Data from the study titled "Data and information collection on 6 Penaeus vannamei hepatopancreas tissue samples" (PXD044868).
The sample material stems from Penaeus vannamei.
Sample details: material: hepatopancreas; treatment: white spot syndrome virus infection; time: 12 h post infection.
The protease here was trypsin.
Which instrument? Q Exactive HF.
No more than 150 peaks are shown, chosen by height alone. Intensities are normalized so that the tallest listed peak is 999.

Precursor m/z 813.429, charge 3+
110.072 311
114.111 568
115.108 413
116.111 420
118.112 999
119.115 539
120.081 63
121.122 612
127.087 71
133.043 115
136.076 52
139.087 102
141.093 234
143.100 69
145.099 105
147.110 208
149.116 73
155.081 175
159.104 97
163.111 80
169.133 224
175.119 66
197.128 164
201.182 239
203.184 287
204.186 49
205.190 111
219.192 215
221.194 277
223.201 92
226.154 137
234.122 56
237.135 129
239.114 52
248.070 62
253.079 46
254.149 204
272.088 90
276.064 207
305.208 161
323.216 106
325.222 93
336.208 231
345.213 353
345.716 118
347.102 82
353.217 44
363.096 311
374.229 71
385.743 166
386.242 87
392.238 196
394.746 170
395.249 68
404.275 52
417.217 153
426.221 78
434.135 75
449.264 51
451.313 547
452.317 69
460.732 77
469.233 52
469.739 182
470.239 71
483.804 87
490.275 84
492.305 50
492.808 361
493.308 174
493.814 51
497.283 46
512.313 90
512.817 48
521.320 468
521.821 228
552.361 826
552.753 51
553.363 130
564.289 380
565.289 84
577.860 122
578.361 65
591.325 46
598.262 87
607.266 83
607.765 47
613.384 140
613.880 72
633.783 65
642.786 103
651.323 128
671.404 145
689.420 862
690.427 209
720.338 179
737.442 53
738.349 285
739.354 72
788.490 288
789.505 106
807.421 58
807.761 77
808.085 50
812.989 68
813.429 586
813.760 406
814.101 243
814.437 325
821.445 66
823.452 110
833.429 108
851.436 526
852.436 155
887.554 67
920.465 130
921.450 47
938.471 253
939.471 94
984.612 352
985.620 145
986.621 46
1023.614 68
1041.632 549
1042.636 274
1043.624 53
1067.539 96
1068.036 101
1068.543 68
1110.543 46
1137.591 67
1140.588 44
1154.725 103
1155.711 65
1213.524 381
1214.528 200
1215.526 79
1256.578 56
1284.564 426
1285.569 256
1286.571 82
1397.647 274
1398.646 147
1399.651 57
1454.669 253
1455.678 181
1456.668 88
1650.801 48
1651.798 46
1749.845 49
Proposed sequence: [iTRAQ8plex]-SGDSSLSC[Carbamidomethyl]DALGPVVHTK[iTRAQ8plex]
Confidence: firm
Formula: C89[13C]14H172N28[15N]2O35S
Calculated monoisotopic mass: 2437.2732 Da
Matched intensity: 78%
Observed mass: 2437.265 Da
Peak annotations:
mz,ion
110.072,H immonium
114.111,reporter
115.108,reporter
116.111,reporter
118.112,reporter
119.115,reporter
121.122,reporter
127.087,internal GP-CO
133.043,C(cam) immonium
155.081,internal GP
169.133,internal PV-CO
197.128,internal PV
237.135,internal VH
239.114,internal HT
248.070,internal SC[Carbamidomethyl]
254.149,internal GPV
276.064,internal C[Carbamidomethyl]D
336.208,y3-H2O++
345.213,y3++
345.716,y3++ 13C
347.102,internal C[Carbamidomethyl]DA
353.217,internal GPVV
363.096,internal SC[Carbamidomethyl]D
385.743,y4-H2O++
386.242,y4-H2O++ 13C
392.238,b1
394.746,y4++
395.249,y4++ 13C
434.135,internal SC[Carbamidomethyl]DA
449.264,b2
451.313,y1
452.317,y1 13C
483.804,y6-H2O++
492.808,y6++
493.308,y6++ 13C
493.814,y6++ 13C2
512.313,y7-H2O++
512.817,y7-H2O++ 13C
521.320,y7++
521.821,y7++ 13C
552.361,y2
553.363,y2 13C
564.289,b3
565.289,b3 13C
577.860,y8++
578.361,y8++ 13C
613.384,y9++
613.880,y9++ 13C
651.323,b4
671.404,y3-H2O
689.420,y3
690.427,y3 13C
720.338,b5-H2O
738.349,b5
739.354,b5 13C
788.490,y4
807.421,precursor-H2O+++
807.761,precursor-H2O+++ 13C
813.429,precursor+++
813.760,precursor+++ 13C
814.101,precursor+++ 13C2
814.437,precursor+++ 13C3
833.429,b6-H2O
851.436,b6
852.436,b6 13C
887.554,y5
920.465,b7-H2O
938.471,b7
939.471,b7 13C
984.612,y6
985.620,y6 13C
986.621,y6 13C2
1023.614,y7-H2O
1041.632,y7
1042.636,y7 13C
1154.725,y8
1213.524,b9
1214.528,b9 13C
1215.526,b9 13C2
1284.564,b10
1285.569,b10 13C
1286.571,b10 13C2
1397.647,b11
1398.646,b11 13C
1399.651,b11 13C2
1454.669,b12
1455.678,b12 13C
1650.801,b14
1651.798,b14 13C
1749.845,b15